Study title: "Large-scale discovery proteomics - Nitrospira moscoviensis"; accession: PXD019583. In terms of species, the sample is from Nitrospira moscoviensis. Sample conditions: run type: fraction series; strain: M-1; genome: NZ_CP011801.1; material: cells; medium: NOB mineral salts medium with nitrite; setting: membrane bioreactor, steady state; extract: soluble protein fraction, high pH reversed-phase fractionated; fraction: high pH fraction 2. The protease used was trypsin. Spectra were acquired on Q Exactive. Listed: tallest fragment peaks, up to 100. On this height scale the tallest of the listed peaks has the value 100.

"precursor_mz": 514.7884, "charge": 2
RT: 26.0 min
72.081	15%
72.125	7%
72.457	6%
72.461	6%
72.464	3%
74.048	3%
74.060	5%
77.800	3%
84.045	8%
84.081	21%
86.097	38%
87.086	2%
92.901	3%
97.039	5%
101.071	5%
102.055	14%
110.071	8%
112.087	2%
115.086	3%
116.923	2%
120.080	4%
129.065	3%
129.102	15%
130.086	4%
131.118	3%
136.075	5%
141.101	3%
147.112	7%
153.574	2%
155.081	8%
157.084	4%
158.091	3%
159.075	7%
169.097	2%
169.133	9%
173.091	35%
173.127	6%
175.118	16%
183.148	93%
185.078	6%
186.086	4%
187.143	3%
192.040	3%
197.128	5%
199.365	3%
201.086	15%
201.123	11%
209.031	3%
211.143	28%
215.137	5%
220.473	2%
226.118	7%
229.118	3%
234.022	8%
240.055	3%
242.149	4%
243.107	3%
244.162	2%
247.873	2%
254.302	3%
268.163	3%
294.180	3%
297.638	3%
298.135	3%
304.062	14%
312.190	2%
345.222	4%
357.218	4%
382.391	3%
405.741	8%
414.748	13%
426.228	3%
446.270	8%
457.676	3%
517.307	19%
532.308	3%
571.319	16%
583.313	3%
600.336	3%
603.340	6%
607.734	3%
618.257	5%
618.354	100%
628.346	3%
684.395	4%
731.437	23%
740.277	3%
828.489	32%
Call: AEPITATVAR (confident, 99%)
Calculated monoisotopic mass: 1027.5662 Da
Organism: Nitrospira moscoviensis
What each peak is: y6 at 618.35, internal PI-28 at 183.15, immonium L/I at 86.10, a2 at 173.09, y8 at 828.49, internal PI at 211.14, y7 at 731.44, y5 at 517.31, y1 at 175.12, b2 at 201.09, immonium V at 72.08, immonium E at 102.06, y8(2+) at 414.75, internal TV at 201.12, immonium E-18 at 84.05, y4 at 446.27, y8-18(2+) at 405.74, internal TV-28 at 173.13, immonium T at 74.06, internal IT-18 at 197.13, internal IT at 215.14, y7-18(2+) at 357.22, y3 at 345.22, b3 at 298.14, internal IT-28 at 187.14, y1-17 at 158.09, internal PIT-18 at 294.18, internal PIT at 312.19, immonium R-17 at 112.09